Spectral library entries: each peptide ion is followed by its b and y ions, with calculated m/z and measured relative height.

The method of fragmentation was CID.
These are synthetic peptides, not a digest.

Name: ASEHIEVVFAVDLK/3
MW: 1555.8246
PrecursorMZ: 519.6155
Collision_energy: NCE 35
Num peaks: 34
159.0764 51 b2+
213.0926 41 b4++
260.1969 265 y2+
269.6346 20 b5++
273.1683 61 y5++
288.1190 20 b3+
334.1559 102 b6++
346.7025 662 y6++
375.2238 82 y3+
383.6901 173 b7++
396.2367 214 y7++
425.1779 31 b4+
433.2243 795 b8++
445.7709 92 y8++
474.2922 459 y4+
506.7585 601 b9++
510.2922 571 y9++
538.2620 20 b5+
542.2771 336 b10++
545.3293 510 y5+
566.8342 41 y10++
591.8113 153 b11++
635.3637 41 y11++
649.3248 194 b12++
667.3046 92 b6+
692.3978 999 y6+
699.8850 102 y12++
705.8668 61 b13++
743.4010 41 y13++
766.3730 479 b7+
791.4662 143 y7+
865.4414 387 b8+
890.5346 51 y8+
1012.5098 20 b9+

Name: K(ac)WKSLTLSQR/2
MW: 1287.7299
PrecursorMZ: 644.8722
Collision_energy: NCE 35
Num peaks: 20
303.1775 20 y2+
343.2052 10 b5++
357.1921 310 b2+
390.2096 120 y3+
466.7798 100 y8++
485.2871 80 b3+
503.2936 110 y4+
557.8164 30 b9++
559.8195 70 y9++
572.3191 120 b4+
604.3413 290 y5+
685.4032 70 b5+
717.4254 300 y6+
786.4509 90 b6+
804.4574 999 y7+
899.5349 70 b7+
932.5524 759 y8+
986.5670 20 b8+
1114.6255 30 b9+
1118.6317 60 y9+

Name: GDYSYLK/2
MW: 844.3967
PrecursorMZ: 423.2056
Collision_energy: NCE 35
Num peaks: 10
147.1128 160 y1+
173.0557 260 b2+
260.1969 70 y2+
336.1190 110 b3+
337.1814 220 y5++
394.6949 70 y6++
510.2922 350 y4+
586.2144 20 b5+
673.3555 999 y5+
699.2985 120 b6+

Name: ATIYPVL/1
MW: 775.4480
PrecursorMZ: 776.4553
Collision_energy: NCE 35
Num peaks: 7
286.1761 20 b3+
328.2231 999 y3+
449.2395 150 b4+
491.2864 370 y4+
546.2922 70 b5+
604.3705 60 y5+
645.3607 529 b6+

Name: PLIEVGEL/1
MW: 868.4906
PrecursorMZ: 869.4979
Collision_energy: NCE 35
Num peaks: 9
318.1660 20 y3+
324.2282 110 b3+
417.2344 40 y4+
453.2708 539 b4+
546.2770 110 y5+
552.3392 659 b5+
609.3607 290 b6+
659.3610 50 y6+
738.4033 999 b7+

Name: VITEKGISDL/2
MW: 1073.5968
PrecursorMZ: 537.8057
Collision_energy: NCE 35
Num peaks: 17
213.1598 222 b2+
247.1288 61 y2+
314.2074 30 b3+
334.1609 91 y3+
431.7295 81 y8++
443.2500 30 b4+
472.2584 141 b9++
488.2715 20 y9++
504.2664 50 y5+
571.3450 30 b5+
632.3614 40 y6+
741.4505 222 b7+
761.4039 71 y7+
828.4825 91 b8+
862.4517 999 y8+
943.5095 81 b9+
975.5357 10 y9+

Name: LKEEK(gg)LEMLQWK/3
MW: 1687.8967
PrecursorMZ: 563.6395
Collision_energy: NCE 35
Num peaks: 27
231.1290 10 y3++
242.1863 150 b2+
287.6710 50 y4++
333.1921 250 y2+
353.1913 100 y5++
371.2289 170 b3+
417.7126 40 y6++
428.2504 330 b6++
461.2507 260 y3+
474.2546 120 y7++
492.7717 679 b7++
500.2715 160 b4+
574.3348 420 y4+
595.3235 130 y8++
614.8339 300 b9++
659.8448 60 y9++
678.8632 190 b10++
705.3752 999 y5+
724.3661 220 y10++
742.4094 230 b5+
771.9029 150 b11++
788.4136 190 y11++
834.4178 490 y6+
855.4935 130 b6+
947.5019 80 y7+
984.5360 90 b7+
1115.5765 20 b8+

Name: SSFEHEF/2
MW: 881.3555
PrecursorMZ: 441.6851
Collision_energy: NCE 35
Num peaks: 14
166.0863 50 y1+
175.0713 180 b2+
295.1288 30 y2+
322.1397 20 b3+
354.6530 230 y5++
359.1456 20 b6++
398.1690 80 y6++
432.1878 999 y3+
451.1823 10 b4+
561.2303 160 y4+
588.2413 80 b5+
708.2988 619 y5+
717.2839 60 b6+
795.3308 30 y6+

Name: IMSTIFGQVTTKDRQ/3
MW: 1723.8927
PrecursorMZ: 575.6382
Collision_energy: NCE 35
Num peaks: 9
245.1318 50 b2+
488.2645 90 y8++
516.7753 70 y9++
546.2956 30 b5+
647.3471 70 y5+
697.3754 70 y12++
740.8914 999 y13++
789.9191 20 b14++
806.4116 90 y14++

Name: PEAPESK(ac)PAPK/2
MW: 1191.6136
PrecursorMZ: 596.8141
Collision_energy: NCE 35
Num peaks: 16
227.1026 260 b2+
244.1656 50 y2+
298.1397 380 b3+
412.2554 110 y4+
448.2478 140 y8++
483.7664 290 y9++
524.2351 40 b5+
582.3610 40 y5+
611.2672 10 b6+
669.3930 90 y6+
781.3727 60 b7+
798.4356 50 y7+
895.4883 999 y8+
949.4625 60 b9+
966.5255 480 y9+
1095.5681 50 y10+

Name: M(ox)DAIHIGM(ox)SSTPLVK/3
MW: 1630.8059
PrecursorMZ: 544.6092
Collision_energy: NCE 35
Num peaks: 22
246.1812 62 y2+
263.0696 312 b2+
334.1067 250 b3+
439.7362 62 y8++
447.1908 62 b4+
451.1989 187 b8++
456.3181 437 y4+
468.2469 62 y9++
494.7150 187 b9++
524.7890 687 y10++
557.3657 562 y5+
584.2497 375 b5+
593.3184 375 y11++
644.3978 312 y6+
649.8605 624 y12++
685.3790 937 y13++
697.3338 125 b6+
731.4298 562 y7+
743.3574 999 b14++
754.3552 62 b7+
878.4652 125 y8+
935.4866 250 y9+

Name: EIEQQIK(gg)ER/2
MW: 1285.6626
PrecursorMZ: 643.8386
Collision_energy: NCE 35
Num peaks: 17
243.1339 40 b2+
304.1616 280 y2+
372.1765 40 b3+
394.2247 30 y5++
458.2540 90 y6++
500.2351 40 b4+
522.7753 280 y7++
546.2994 999 y3+
579.3173 120 y8++
628.2937 100 b5+
659.3835 480 y4+
741.3777 180 b6+
787.4421 370 y5+
915.5007 260 y6+
983.5156 80 b7+
1044.5432 140 y7+
1112.5582 70 b8+